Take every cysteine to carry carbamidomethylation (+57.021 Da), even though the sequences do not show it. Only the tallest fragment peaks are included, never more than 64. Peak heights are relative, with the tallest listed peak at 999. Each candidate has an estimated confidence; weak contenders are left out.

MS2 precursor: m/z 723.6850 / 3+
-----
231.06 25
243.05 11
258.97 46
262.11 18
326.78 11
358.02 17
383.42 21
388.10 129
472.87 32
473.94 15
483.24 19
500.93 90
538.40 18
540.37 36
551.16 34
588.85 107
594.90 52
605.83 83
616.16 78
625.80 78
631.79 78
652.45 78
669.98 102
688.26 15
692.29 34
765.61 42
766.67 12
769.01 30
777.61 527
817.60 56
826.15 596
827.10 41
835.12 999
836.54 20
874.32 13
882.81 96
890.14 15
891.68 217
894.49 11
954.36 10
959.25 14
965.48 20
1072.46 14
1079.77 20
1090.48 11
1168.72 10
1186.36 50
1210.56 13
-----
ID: (pyro)-QFELDTNQMNAEIGGHILR - very high, 99%
Modified residues: cyclisation to pyroglutamate on the N-terminus; Calculated monoisotopic mass: 2168.0321 Da; Cleavages seen: 10 of 18; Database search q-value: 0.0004; Protein match: Probable tRNA sulfurtransferase (thiI, O34595); Organism: Bacillus subtilis; Residues the ladder does not order: Q1-F2, T6-N7, A11-E12, G14-R19
Interpreted peaks:
y15^2+: 835.12
y14^2+: 777.61
y16^2+: 891.68
b3: 388.10
y12^2+: 669.98
y16-NH3^2+ or y16-H2O^2+: 882.81
b4: 500.93
y11^2+: 605.83
y6: 652.45
b5: 616.16
b10-H2O: 1186.36
b2: 258.97
y7: 765.61
y10^2+: 540.37
a2: 231.06
y9: 965.48
y11: 1210.56
y7 13C: 766.67

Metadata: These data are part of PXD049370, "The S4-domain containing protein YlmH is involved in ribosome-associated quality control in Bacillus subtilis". Sampled organism(s): Bacillus subtilis subsp. subtilis str. 168. The sample: strain: 168; material: cells; medium: LB; extract: anti-FLAG affinity pull-down, in-gel tryptic digest. The protease here was trypsin. Run on Q Exactive Plus. Fragment tolerance: 0.5 m/z.